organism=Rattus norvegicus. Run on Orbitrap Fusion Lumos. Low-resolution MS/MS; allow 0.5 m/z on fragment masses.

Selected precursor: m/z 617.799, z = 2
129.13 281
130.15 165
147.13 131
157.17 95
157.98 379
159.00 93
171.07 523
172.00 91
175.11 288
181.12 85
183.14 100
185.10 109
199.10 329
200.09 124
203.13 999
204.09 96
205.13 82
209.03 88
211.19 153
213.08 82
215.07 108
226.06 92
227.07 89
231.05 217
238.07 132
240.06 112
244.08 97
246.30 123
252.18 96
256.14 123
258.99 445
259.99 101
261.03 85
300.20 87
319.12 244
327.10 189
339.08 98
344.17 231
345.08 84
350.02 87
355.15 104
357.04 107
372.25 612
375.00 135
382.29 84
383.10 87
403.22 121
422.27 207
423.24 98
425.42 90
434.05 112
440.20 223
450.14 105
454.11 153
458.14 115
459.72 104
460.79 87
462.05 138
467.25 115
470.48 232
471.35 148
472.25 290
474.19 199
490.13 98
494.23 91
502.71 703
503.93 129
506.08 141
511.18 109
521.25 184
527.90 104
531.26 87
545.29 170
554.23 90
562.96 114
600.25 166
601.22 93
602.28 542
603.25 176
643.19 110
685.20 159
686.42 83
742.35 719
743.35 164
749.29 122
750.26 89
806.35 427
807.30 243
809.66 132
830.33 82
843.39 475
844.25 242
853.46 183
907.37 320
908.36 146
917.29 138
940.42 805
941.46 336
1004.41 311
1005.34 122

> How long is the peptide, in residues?
A total of 12 residues.

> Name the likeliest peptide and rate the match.
MVPTGM[+15.9949]GAGLER, probability 99%

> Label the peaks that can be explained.
y1	175.11
y4	474.19
y5	545.29
y6	602.28
y7	749.29
y8	806.35
y9	907.37
y10	1004.41
y10^2+	502.71
b2	231.05
b2-H2O	213.08
a2	203.13
a3	300.20
y6 iso1	603.25
y8 iso1	807.30
y9 iso1	908.36
y10 iso1	1005.34

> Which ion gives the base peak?
The identity of the m/z 203.13 peak is a2: the first 2 residues (MV), charge 1+, minus CO.